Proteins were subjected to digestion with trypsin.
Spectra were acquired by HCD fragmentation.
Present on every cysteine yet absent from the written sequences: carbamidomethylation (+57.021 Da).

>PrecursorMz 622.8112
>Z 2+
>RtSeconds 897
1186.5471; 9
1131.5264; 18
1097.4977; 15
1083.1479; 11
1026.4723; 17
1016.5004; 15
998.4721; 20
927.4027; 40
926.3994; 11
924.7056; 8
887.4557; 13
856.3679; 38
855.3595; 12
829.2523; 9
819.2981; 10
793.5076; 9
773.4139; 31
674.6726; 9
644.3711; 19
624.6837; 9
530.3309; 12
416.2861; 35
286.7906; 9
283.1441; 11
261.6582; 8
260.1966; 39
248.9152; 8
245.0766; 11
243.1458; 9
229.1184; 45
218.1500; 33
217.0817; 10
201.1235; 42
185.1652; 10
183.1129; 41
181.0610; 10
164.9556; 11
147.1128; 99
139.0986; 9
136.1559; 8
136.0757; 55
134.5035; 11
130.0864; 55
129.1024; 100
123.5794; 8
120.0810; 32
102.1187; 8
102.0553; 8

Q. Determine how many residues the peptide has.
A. 11 residues in total.

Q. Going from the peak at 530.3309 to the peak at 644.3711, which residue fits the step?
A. The match is asparagine (N): gap 114.0402, residue mass 114.0429.

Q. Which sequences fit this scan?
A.
- IDENENNGVLK (99%)

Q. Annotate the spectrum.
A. 129.10 (y1-18), 147.11 (y1), 130.09 (y1-17), 229.12 (b2), 201.12 (a2), 260.20 (y2), 416.29 (y4), 773.41 (y7), 644.37 (y6), 1131.53 (y10), 1016.50 (y9), 887.46 (y8), 530.33 (y5), 245.08 (DE internal), 217.08 (DE-28 internal), 102.06 (imm. E)